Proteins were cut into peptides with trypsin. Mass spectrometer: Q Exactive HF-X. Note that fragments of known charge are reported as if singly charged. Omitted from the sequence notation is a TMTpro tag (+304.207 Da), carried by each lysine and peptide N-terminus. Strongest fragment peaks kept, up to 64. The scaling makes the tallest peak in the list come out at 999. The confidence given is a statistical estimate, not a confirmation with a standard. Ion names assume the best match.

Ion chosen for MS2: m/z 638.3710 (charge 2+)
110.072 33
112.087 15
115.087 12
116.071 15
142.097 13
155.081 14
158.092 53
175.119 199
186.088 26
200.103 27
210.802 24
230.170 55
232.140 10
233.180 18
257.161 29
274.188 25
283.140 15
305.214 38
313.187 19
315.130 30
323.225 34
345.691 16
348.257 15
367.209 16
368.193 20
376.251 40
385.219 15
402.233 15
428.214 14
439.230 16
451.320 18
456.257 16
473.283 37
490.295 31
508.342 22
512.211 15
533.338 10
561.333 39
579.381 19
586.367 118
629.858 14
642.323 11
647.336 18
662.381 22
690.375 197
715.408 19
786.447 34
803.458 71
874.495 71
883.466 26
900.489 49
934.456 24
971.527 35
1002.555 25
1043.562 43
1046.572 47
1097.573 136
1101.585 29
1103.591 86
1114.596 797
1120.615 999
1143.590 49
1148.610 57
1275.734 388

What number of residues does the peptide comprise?
9 residues.

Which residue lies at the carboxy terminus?
Arginine (R).

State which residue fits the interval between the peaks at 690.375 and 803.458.
The gap amounts to 113.083; the matching residue is leucine or isoleucine (L/I) at residue mass 113.084.

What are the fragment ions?
y1 = 175.119 | y2 = 274.188 | y4 = 473.283 | y5 = 586.367 | y6 = 715.408 | y7 = 786.447 | y8 = 900.489 | b1 = 376.251 | b2 = 490.295 | b3 = 561.333 | b4 = 690.375 | b5 = 803.458 | b6 = 874.495 | b7 = 1002.555 | y1-NH3 = 158.092 | y2-NH3 = 257.161 | y3-NH3 = 385.219 | y4-NH3 = 456.257 | y8-NH3 = 883.466 | a1 = 348.257 | a3 = 533.338 | a4 = 662.381 | prec-NH3++ = 629.858 | prec = 1275.734 | int(IAQ) = 313.187 | int(NAE) = 315.130 | int(NAEI) = 428.214 | Imm-R-NH3 = 112.087 | intact tag = 305.214

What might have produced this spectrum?
ANAEIAQVR, probability 99%

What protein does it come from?
Transforming acidic coiled-coil-containing protein 2 (TACC2, O95359), residues 2888 to 2896.

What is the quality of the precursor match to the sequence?
Error in ppm: +0.6 (calculated m/z 638.3706).